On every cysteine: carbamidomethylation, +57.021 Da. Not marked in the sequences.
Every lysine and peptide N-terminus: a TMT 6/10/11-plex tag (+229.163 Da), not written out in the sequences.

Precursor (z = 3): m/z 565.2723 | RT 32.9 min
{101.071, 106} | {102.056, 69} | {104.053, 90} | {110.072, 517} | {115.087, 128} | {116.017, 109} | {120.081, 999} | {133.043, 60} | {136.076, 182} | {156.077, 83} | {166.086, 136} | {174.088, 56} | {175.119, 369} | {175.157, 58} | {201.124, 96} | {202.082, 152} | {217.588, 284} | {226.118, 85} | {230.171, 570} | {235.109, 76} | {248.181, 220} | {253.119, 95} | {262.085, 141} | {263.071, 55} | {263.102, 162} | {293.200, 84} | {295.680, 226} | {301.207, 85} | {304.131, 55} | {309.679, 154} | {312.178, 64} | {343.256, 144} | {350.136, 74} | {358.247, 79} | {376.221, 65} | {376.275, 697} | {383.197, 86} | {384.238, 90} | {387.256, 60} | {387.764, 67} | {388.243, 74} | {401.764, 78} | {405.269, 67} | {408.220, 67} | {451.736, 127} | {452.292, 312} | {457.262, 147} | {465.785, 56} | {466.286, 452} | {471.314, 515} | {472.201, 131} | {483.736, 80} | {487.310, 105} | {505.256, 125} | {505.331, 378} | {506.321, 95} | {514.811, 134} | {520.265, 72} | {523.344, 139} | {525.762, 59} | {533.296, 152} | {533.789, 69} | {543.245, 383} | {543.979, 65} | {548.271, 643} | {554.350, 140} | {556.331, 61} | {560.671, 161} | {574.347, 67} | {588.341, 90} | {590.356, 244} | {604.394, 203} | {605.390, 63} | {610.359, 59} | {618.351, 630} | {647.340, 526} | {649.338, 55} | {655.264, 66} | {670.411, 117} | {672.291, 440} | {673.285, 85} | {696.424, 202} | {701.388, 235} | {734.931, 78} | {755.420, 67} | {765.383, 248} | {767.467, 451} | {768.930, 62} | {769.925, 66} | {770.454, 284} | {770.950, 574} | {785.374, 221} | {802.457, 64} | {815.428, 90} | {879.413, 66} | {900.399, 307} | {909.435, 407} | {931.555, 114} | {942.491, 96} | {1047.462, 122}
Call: ASCVFDIEACHR
Match confidence: near certain
Modified residues: only the fixed ones | Theoretical neutral mass: 1692.7915 Da | Backbone bonds with an ion: 10 of 11 | From protein: PDZ domain-containing protein 8 (Pdzd8, D3ZXY2) | Organism: Rattus norvegicus | Observed mass: 1692.795 Da | Residues the ladder does not order: A9-C10
Labelled peaks: [(102.056, "immonium E"), (110.072, "immonium H"), (120.081, "immonium F"), (133.043, "immonium C(cam)"), (175.119, "y1"), (230.171, "intact tag"), (301.207, "b1"), (312.178, "y2"), (388.243, "b2"), (543.245, "y4"), (548.271, "b3"), (647.340, "b4"), (655.264, "y5-17"), (672.291, "y5"), (785.374, "y6"), (900.399, "y7"), (909.435, "b6"), (1047.462, "y8")]

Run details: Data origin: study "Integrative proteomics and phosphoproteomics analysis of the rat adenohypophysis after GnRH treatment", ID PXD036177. In terms of species, the sample is from Rattus norvegicus. Sample details: material: adenohypophysis; multiplexed conditions: negative control and GnRH (gonadorelin) treated. Protease used: trypsin. The fragmentation method was HCD, and the measurements were made on Q Exactive HF.